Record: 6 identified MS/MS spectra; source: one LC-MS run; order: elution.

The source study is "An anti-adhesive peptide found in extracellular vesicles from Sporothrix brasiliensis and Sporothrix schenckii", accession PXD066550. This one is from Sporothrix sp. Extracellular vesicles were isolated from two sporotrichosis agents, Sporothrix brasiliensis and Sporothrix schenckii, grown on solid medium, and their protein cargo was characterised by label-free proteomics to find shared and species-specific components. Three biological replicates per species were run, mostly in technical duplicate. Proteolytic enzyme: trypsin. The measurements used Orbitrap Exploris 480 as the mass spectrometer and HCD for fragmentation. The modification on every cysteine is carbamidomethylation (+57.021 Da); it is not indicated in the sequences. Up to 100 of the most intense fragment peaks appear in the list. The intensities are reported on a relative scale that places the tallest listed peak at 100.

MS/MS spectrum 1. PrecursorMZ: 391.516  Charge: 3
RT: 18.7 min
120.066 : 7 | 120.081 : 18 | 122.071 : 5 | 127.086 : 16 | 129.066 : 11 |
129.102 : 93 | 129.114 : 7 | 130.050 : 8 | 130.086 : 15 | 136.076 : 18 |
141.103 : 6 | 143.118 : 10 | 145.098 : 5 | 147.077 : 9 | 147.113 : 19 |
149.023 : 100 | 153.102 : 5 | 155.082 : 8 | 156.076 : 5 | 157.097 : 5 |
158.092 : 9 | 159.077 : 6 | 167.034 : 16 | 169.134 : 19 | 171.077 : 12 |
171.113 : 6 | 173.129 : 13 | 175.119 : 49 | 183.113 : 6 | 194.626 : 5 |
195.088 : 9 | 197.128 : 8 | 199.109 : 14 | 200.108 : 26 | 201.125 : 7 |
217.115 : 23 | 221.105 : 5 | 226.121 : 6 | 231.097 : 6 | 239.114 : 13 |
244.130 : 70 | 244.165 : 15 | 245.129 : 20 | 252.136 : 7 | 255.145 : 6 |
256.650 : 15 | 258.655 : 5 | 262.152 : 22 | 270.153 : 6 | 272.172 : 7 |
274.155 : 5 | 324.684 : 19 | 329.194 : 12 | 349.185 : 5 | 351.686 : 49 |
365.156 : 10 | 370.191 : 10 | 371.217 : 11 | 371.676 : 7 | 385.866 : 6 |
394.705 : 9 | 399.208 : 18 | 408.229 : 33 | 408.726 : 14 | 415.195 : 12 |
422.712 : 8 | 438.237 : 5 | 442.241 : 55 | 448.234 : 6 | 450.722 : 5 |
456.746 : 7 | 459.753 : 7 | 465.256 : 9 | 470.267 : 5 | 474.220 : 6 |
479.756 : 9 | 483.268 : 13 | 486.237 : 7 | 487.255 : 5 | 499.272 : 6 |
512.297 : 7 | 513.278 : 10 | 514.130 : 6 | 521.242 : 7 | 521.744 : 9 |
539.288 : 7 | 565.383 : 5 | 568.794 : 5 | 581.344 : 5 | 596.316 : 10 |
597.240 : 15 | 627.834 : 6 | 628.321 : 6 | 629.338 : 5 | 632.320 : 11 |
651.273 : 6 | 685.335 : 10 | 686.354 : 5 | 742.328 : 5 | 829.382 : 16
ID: M[Oxidation]PVSDDLHSR
Confidence: high, 99%
Alternatives: none
Ions assigned: immonium R 129.114 | y1-NH3 158.092 | y1 175.119 | y3(2+) 200.108 | y2-NH3 245.129 | y4(2+) 256.650 | y2 262.152 | y6(2+) 371.676 | y3 399.208 | y7(2+) 415.195 | y4 512.297 | y7 829.382

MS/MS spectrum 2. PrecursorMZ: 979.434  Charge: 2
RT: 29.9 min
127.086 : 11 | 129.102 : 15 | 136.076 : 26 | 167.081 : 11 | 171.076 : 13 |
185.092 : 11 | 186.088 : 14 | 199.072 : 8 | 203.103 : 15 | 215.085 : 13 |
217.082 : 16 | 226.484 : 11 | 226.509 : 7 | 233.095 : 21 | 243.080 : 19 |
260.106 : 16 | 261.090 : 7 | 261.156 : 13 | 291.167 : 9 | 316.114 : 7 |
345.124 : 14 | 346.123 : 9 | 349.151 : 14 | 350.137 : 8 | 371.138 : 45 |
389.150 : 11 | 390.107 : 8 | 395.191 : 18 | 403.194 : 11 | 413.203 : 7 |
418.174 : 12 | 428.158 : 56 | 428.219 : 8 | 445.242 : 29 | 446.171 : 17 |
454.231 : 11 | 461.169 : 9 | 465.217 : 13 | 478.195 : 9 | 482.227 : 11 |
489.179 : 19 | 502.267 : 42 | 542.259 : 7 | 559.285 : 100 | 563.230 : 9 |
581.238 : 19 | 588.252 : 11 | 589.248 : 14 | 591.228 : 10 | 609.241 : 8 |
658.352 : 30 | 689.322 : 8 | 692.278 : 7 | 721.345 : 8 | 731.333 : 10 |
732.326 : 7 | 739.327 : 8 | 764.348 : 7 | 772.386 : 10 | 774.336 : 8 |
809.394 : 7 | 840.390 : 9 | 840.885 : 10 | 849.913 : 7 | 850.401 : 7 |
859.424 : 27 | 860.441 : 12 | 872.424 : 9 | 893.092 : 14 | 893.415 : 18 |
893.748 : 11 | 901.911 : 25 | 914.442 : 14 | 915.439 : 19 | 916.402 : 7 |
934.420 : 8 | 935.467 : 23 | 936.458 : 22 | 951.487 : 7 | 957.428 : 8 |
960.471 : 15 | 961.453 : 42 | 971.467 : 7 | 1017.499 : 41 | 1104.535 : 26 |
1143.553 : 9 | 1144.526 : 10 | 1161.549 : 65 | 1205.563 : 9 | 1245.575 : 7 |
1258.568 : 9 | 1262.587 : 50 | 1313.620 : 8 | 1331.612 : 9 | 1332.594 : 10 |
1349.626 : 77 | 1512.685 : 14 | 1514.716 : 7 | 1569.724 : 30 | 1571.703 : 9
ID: EMQGYSTGSGTSNVGGPSNK
Confidence: high, 99%
Alternatives: none
Ions assigned: y1-H2O 129.102 | immonium Y 136.076 | internal PS-H2O 167.081 | internal PS 185.092 | internal QG 186.088 | a2 233.095 | b2-H2O 243.080 | internal MQ 260.106 | b2 261.090 | y2 261.156 | internal QGY 349.151 | b3-H2O 371.138 | b3 389.150 | a4 418.174 | b4-H2O 428.158 | y4-NH3 428.219 | y4 445.242 | b4 446.171 | y5 502.267 | y6-NH3 542.259 | y6 559.285 | a5 581.238 | b5-H2O 591.228 | b5 609.241 | y7 658.352 | y8 772.386 | y18-H2O(2+) 840.390 | y18-NH3(2+) 840.885 | y9 859.424 | y10 960.471 | y11 1017.499 | y12 1104.535 | y13-H2O 1143.553 | y13-NH3 1144.526 | y13 1161.549 | y14-NH3 1245.575 | y14 1262.587 | y15-H2O 1331.612 | y15-NH3 1332.594 | y15 1349.626 | y16 1512.685 | y17 1569.724

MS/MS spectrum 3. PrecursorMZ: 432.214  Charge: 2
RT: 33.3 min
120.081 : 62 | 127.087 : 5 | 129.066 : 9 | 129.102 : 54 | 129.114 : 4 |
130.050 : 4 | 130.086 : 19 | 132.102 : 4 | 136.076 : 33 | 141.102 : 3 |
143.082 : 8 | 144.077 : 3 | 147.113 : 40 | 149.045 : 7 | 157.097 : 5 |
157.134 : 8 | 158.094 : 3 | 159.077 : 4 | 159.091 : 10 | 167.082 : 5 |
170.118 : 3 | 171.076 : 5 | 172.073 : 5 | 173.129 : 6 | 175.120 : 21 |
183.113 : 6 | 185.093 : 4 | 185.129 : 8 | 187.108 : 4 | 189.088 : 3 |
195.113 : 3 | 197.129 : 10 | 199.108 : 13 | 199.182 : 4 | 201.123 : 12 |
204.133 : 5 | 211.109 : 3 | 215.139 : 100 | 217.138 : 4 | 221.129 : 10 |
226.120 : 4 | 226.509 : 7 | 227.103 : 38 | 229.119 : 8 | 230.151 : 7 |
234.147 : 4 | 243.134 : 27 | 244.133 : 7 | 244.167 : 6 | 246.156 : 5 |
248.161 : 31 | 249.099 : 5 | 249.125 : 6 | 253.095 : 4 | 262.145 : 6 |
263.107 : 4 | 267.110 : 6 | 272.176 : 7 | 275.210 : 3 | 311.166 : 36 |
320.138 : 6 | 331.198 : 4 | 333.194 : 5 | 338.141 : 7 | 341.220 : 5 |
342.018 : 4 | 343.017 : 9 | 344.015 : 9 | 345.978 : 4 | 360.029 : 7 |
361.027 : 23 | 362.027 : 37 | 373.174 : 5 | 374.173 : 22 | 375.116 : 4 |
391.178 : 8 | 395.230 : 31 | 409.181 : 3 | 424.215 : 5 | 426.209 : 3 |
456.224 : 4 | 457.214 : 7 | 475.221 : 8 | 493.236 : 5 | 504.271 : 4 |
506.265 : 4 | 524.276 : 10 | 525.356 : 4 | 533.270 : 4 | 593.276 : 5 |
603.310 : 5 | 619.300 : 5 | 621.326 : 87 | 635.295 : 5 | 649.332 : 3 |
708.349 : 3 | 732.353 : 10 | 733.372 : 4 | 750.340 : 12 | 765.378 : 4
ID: LDMIEDK
Confidence: fairly high, 90%
Alternatives: none
Ions assigned: y1-H2O 129.102 | y1-NH3 130.086 | y1 147.113 | a2 201.123 | b2-H2O 211.109 | b2 229.119 | y2-H2O 244.133 | y2 262.145 | y3-H2O 373.174 | y3 391.178 | y4 504.271 | y5 635.295 | y6 750.340

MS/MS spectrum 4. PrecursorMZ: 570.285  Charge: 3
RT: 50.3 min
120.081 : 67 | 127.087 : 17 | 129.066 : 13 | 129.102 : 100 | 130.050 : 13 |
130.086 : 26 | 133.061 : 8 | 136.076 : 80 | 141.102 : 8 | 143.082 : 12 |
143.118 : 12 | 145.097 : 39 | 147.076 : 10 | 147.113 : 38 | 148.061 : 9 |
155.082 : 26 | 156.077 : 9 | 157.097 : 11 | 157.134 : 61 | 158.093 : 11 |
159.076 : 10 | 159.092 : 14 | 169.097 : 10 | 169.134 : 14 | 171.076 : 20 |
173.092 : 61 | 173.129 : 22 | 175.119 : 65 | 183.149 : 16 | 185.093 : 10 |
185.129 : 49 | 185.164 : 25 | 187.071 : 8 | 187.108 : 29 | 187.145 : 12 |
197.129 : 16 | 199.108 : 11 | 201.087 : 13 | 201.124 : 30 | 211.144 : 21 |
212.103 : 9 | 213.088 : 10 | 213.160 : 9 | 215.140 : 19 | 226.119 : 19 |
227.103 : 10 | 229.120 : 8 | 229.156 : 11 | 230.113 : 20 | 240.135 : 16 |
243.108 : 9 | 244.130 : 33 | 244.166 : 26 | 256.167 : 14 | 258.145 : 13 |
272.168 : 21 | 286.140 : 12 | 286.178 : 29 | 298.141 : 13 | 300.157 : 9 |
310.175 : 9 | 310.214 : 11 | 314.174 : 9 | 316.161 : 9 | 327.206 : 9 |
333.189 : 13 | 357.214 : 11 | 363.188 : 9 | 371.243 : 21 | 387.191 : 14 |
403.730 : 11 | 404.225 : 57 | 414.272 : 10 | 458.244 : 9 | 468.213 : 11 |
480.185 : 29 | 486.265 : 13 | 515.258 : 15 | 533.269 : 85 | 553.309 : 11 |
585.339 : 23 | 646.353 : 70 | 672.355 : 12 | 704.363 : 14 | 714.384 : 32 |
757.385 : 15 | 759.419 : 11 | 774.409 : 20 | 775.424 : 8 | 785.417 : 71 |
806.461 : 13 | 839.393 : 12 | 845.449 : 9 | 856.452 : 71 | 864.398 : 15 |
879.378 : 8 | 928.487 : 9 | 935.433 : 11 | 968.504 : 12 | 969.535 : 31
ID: LAEKFDCAQIEASAR
Confidence: high, 99%
Alternatives: none
Ions assigned: immonium F 120.081 | a2 157.134 | y1-NH3 158.093 | y1 175.119 | b2 185.129 | internal ASA-H2O 212.103 | internal ASA 230.113 | a3 286.178 | b3 314.174 | y3-NH3 316.161 | y3 333.189 | y4 404.225 | y5-H2O 515.258 | y5 533.269 | y6 646.353 | b6 704.363 | y7-NH3 757.385 | y7 774.409 | y8 845.449 | b7 864.398 | b8 935.433

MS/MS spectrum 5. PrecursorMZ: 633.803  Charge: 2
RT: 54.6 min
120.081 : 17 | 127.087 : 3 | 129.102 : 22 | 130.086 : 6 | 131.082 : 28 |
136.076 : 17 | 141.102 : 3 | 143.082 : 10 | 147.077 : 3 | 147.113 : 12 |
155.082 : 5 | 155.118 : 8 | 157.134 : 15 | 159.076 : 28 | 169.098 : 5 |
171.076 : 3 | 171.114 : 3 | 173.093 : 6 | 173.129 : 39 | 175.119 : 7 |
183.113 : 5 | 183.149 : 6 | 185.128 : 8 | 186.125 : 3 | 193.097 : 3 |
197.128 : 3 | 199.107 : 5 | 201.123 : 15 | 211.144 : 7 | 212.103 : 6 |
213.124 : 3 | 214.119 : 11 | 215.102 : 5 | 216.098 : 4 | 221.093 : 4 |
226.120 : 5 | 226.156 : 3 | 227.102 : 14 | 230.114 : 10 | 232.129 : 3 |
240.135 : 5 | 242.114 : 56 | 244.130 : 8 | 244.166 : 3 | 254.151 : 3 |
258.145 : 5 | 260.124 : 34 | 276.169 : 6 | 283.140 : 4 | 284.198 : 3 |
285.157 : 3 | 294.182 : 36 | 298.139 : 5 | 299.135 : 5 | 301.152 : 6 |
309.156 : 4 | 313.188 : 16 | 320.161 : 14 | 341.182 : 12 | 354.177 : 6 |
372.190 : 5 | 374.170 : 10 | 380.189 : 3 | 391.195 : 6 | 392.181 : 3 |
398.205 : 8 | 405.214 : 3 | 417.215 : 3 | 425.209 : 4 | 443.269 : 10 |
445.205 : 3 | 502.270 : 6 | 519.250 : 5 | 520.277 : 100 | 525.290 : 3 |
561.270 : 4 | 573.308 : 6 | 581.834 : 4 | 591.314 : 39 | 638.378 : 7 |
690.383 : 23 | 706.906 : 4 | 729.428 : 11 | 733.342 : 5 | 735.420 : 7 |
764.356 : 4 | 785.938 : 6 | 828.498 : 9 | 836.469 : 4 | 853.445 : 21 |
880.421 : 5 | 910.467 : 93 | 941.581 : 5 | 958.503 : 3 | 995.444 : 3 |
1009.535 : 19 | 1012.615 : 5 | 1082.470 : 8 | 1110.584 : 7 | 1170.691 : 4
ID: ALSDFVDNETR
Confidence: fairly high, 90%
Alternatives: none
Ions assigned: immonium F 120.081 | a2 157.134 | y1 175.119 | b2 185.128 | a3 244.166 | b3-H2O 254.151 | y2 276.169 | y3 405.214 | y4 519.250 | y6 733.342 | y7 880.421 | y8 995.444 | y9 1082.470

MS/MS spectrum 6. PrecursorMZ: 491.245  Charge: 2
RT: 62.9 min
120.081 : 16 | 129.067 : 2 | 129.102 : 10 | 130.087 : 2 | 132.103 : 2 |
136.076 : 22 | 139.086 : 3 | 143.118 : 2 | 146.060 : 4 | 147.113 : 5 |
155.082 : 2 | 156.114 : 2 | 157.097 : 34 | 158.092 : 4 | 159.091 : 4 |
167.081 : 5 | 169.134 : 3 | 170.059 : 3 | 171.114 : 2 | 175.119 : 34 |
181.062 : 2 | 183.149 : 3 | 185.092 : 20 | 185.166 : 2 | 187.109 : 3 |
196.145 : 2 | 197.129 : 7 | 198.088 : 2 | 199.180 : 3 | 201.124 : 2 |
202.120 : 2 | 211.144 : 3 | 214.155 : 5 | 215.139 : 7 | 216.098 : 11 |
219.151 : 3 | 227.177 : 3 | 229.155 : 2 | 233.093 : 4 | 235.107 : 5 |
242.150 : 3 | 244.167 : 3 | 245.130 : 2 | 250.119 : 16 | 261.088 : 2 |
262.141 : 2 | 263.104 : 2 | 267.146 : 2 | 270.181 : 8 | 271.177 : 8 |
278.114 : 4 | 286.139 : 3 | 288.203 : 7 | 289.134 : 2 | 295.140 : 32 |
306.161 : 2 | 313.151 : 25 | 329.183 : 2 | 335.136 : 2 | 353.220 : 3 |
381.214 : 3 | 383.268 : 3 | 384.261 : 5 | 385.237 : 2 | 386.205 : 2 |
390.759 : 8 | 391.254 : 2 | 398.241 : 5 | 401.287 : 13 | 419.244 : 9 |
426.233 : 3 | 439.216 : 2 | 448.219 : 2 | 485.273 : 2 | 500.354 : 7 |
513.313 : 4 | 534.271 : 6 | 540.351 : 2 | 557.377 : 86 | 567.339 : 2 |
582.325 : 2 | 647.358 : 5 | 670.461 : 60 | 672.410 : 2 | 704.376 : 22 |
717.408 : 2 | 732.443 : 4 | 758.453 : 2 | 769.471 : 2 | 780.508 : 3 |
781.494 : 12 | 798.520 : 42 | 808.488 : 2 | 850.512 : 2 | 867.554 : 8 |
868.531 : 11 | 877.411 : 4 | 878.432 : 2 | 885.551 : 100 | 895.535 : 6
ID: NYGLDLMR
Confidence: high, 99%
Alternatives: none
Ions assigned: immonium Y 136.076 | y1-NH3 158.092 | y1 175.119 | a2 250.119 | b2-NH3 261.088 | b2 278.114 | y2-NH3 289.134 | y2 306.161 | b3 335.136 | y3 419.244 | b4 448.219 | y4 534.271 | y5 647.358 | y6 704.376